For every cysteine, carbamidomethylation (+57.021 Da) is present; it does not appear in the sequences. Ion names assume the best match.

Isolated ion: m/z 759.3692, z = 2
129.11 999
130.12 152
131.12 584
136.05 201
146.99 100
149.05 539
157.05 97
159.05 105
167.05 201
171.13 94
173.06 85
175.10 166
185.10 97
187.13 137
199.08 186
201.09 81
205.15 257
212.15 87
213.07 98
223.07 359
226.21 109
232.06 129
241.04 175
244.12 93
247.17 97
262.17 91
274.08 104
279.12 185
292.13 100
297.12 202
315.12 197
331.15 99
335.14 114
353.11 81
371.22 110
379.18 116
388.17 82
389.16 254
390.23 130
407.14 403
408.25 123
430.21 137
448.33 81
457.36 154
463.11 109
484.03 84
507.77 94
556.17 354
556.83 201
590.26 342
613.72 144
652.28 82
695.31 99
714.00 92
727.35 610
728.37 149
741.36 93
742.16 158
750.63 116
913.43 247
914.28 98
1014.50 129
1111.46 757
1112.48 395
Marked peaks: 175.10 [y1 +R] | 232.06 [y2 +G] | 331.15 [y3 +V] | 430.21 [y4 +V] | 590.26 [y5 +C] | 727.35 [y6 +H] | 913.43 [y7 +W] | 457.36 [y7++] | 1014.50 [y8 +T] | 507.77 [y8++] | 1111.46 [y9 +P] | 556.17 [y9++] | 613.72 [y10++ +D] | 695.31 [y11++ +Y] | 292.13 [b2 +KY] | 407.14 [b3 +D] | 157.05 [y1-H2O] | 274.08 [b2-H2O] | 389.16 [b3-H2O] | 379.18 [a3] | 750.63 [precursor-H2O++] | 136.05 [immonium Y] | 159.05 [immonium W] | 408.25 [b3 isotope] | 728.37 [y6 isotope] | 914.28 [y7 isotope] | 1112.48 [y9 isotope]
Rank 1: KYDPTWHCVVGR - confident, 99%
Mods: only the fixed ones | Calculated mass: 1516.7245 Da | Error: -0.4 ppm | Share of listed intensity explained: 46% | Bonds covered: 11 of 11 | Observed mass: 1516.724 Da

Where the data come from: Organism: Plasmodium berghei anka. Fragment m/z values are accurate only to about 0.5.